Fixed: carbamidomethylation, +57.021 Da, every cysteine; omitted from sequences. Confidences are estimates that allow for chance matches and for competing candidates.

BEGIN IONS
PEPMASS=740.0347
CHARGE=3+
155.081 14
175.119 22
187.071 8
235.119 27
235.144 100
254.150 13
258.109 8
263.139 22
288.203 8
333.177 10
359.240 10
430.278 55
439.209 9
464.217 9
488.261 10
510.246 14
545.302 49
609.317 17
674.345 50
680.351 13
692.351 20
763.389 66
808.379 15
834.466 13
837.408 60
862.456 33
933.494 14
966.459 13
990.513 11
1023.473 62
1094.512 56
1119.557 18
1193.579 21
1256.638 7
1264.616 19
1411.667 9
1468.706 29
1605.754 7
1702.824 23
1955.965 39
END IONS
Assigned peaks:
- y1, 175.119
- y2, 288.203
- y3, 359.240
- y4, 430.278
- y5, 545.302
- y6, 674.345
- y7, 837.408
- y8, 966.459
- y9, 1023.473
- y10, 1094.512
- y11, 1193.579
- y12, 1264.616
- y14, 1468.706
- y15, 1605.754
- y16, 1702.824
- y19, 1955.965
- b2, 263.139
- a2, 235.144
- int. PG, 155.081
- int. GE, 187.071
- int. PH, 235.119
- int. PGV, 254.150
- int. AGE, 258.109
- int. PHGF, 439.209
- int. PGVPH, 488.261
- int. PHGFA, 510.246
- int. PHGFAV, 609.317
First choice: VYPGVPHGFAVAGEYEDAAIR
Reliability: confident, 99%
Modified residues: none; Elemental formula: C102H148N26O30; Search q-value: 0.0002; Protein's organism: Verticillium dahliae; Observed mass: 2217.082 Da

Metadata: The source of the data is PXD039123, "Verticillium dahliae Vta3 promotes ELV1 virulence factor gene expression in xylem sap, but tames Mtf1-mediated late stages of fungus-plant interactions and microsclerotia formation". Sample origin: Verticillium dahliae JR2. Conditions of this sample: strain: JR2; material: mycelium; medium: potato dextrose medium; time: 5 days growth; extract: GFP-Trap pull-down eluate. The digestion used trypsin. Instrument = Q Exactive HF. The software merged each recognised isotope cluster into one peak at charge 1.